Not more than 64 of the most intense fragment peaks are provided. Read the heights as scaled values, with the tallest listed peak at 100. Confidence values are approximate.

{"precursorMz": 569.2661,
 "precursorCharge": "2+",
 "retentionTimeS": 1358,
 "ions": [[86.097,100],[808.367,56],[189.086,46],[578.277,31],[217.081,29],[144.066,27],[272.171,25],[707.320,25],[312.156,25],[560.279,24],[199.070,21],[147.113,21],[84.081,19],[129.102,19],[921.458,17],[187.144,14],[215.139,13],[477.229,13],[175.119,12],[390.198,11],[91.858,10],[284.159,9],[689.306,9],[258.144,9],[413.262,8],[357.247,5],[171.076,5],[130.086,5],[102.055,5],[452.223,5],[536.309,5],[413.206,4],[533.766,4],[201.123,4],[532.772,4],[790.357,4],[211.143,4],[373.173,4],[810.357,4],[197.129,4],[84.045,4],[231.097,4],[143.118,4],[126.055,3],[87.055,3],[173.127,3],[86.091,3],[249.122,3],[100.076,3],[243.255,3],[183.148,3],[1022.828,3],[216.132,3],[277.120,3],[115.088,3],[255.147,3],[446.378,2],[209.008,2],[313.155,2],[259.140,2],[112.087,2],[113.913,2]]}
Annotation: 86.10 [imm L/I], 808.37 [y7], 189.09 [a2], 578.28 [y5], 217.08 [b2], 707.32 [y6], 312.16 [b3-H2O], 199.07 [b2-H2O], 147.11 [y1], 84.08 [imm K-NH3], 129.10 [y1-H2O], 921.46 [y8], 187.14 [internal TL-CO], 215.14 [internal TL], 477.23 [y4], 390.20 [y3], 689.31 [y6-H2O], 258.14 [y2-H2O], 130.09 [y1-NH3], 102.06 [imm E], 452.22 [y8-H2O++], 413.21 [b4-H2O], 790.36 [y7-H2O], 373.17 [y3-NH3], 197.13 [internal TL-H2O], 84.05 [imm E-H2O], 231.10 [internal TE], 87.06 [imm N]
Likeliest peptide: DTLTETSNEK
Match confidence: 99%
Modifications: none; Precursor error: -1.8 ppm; Share of listed intensity explained: 72%; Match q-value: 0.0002; From protein: Eukaryotic initiation factor 4F subunit p130 (TIF4632, P39936); Taxon: Saccharomyces cerevisiae; Observed mass: 1136.518 Da; Order taken from the database: D1-T2, N8-E9

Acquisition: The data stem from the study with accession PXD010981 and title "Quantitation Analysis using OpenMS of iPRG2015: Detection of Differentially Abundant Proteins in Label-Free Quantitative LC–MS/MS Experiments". Biological source: Saccharomyces cerevisiae. Conditions of this sample: strain: S288c (ATCC 204508); material: tryptic digest of whole cells with spiked-in protein digests; spike-in mixture: sample 1. The digesting enzyme was trypsin. Mass spectrometer Q Exactive, fragmentation HCD.